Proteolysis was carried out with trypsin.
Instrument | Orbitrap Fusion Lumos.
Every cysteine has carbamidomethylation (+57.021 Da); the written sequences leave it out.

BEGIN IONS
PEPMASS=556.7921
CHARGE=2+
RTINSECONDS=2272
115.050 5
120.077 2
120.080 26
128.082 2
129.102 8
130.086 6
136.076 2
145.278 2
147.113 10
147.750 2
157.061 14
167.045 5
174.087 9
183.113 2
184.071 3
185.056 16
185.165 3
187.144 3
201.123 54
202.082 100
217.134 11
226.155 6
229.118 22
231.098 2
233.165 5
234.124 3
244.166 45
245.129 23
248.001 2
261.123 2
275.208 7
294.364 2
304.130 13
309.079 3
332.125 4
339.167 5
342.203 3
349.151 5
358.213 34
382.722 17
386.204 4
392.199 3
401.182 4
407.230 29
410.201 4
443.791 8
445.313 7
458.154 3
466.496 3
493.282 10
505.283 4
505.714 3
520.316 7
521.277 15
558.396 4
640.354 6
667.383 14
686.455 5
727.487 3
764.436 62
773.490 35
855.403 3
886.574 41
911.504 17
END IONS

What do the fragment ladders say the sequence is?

The precursor ion (m/z 556.7921, charge 2+) has a neutral mass of 1111.570 Da.

y ions in order from the C-terminus, measured from water plus a proton (19.018):
y1 147.113: +128.095 = K
y2 244.166: +97.053 = P
y3 407.230: +163.064 = Y
y4 520.316: +113.086 = L/I
y5 667.383: +147.067 = F
y6 764.436: +97.053 = P
y7 911.504: +147.068 = F
Between the last y ion and the whole peptide (MH+): 201.07 = a gap that may be N + S (this step gives no order)

The b-ion series, read from the N-terminus, with a start of 1.007 (one proton):
b2 202.082: +201.075 = a gap that may be N + S (this step gives no order)
b3 349.151: +147.069 = F

That gives [201.075]FPFLYPK; these steps do not settle the rest. I and L are not distinguished.

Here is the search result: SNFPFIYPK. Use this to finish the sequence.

- SN: calculated 201.075, observed 201.075
Peptide mass: 1111.570 Da (calculated).

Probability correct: 99%
Fragment assignments: 202.082 b2, 764.436 y6, 244.166 y2, 358.213 PFI internal, 407.230 y3, 120.080 imm(F), 245.129 FP internal, 911.504 y7, 382.722 y6(2+), 185.056 b2-NH3, 521.277 PFIY internal, 667.383 y5, 217.134 FP-CO internal, 147.113 y1, 174.087 a2, 129.102 y1-H2O, 520.316 y4, 226.155 y2-H2O, 130.086 y1-NH3, 349.151 b3, 332.125 b3-NH3, 505.283 FPFI internal, 184.071 b2-H2O, 392.199 FPF internal, 136.076 imm(Y), 261.123 YP internal